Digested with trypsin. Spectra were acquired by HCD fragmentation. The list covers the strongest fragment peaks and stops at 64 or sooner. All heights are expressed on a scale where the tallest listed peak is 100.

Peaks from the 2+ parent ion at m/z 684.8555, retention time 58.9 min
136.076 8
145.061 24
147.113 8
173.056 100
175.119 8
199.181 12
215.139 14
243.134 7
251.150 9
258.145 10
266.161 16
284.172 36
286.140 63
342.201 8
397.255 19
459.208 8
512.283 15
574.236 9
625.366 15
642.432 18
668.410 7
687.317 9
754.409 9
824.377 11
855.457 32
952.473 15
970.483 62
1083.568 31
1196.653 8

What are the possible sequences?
{"[+43.0058]-ELLDTELDLHK": "99%"}

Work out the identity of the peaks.
a(1) (145.061); y(1) (147.113); b(1) (173.056); internal EL-CO (215.139); internal EL (243.134); internal LH (251.150); a(2) (258.145); y(2)-H2O (266.161); y(2) (284.172); b(2) (286.140); internal LLD (342.201); y(3) (397.255); internal LDTE (459.208); y(4) (512.283); y(5) (625.366); y(6) (754.409); y(7) (855.457); y(8)-H2O (952.473); y(8) (970.483); y(9) (1083.568); y(10) (1196.653)

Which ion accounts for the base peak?
The peak at m/z 173.056 comes from b(1), that is, the first residue (E), charge 1+.

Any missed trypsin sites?
Count: 0.